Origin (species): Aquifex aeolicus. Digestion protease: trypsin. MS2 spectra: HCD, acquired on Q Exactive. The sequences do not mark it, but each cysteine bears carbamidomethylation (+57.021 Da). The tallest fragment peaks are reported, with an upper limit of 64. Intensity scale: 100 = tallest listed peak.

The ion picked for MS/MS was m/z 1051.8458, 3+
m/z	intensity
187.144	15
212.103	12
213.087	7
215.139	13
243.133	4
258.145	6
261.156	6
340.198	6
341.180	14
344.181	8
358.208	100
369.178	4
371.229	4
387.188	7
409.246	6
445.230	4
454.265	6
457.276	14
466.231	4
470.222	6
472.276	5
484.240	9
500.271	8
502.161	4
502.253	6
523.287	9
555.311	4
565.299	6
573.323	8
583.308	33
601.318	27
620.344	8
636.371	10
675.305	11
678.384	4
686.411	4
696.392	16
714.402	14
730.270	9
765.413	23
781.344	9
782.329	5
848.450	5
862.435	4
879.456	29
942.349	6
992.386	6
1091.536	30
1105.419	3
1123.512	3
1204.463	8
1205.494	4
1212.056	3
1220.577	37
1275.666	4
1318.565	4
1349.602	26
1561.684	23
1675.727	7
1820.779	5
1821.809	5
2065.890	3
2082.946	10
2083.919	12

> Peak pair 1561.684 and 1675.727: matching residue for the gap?
The distance between the peaks is 114.043, which fits the residue mass of asparagine (N), 114.043.

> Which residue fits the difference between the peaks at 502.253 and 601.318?
Gap of 99.065 observed, consistent with residue mass 99.068 for valine (V).

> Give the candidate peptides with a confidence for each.
* TIETGVIPPTINLENPDPECDLDYVPNK	0.99

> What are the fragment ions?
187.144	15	a2
212.103	12	internal NP
213.087	7	internal PD
215.139	13	b2
243.133	4	internal IE
258.145	6	internal TGV
261.156	6	y2
340.198	6	y3-H2O
341.180	14	y3-NH3
344.181	8	b3
358.208	100	y3
369.178	4	none
371.229	4	internal TGVI
387.188	7	internal ETGV
409.246	6	internal IPPT
445.230	4	b4
454.265	6	none
457.276	14	y4
466.231	4	none
470.222	6	none
472.276	5	none
484.240	9	b5-H2O
500.271	8	none
502.161	4	internal DPEC
502.253	6	b5
523.287	9	internal PPTIN
555.311	4	none
565.299	6	none
573.323	8	a6
583.308	33	b6-H2O
601.318	27	b6
620.344	8	y5
636.371	10	internal PPTINL
675.305	11	y11^2
678.384	4	none
686.411	4	a7
696.392	16	b7-H2O
714.402	14	b7
730.270	9	internal PECDLD
765.413	23	none
781.344	9	y13^2
782.329	5	none
848.450	5	y7
862.435	4	none
879.456	29	none
942.349	6	none
992.386	6	none
1091.536	30	none
1105.419	3	none
1123.512	3	y9
1204.463	8	none
1205.494	4	none
1212.056	3	y21-NH3^2
1220.577	37	y21^2
1275.666	4	none
1318.565	4	none
1349.602	26	y11
1561.684	23	y13
1675.727	7	y14
1820.779	5	none
1821.809	5	none
2065.890	3	none
2082.946	10	none
2083.919	12	none

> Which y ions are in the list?
y2, y3, y4, y5, y7, y9, y11, y13, y14 and y21.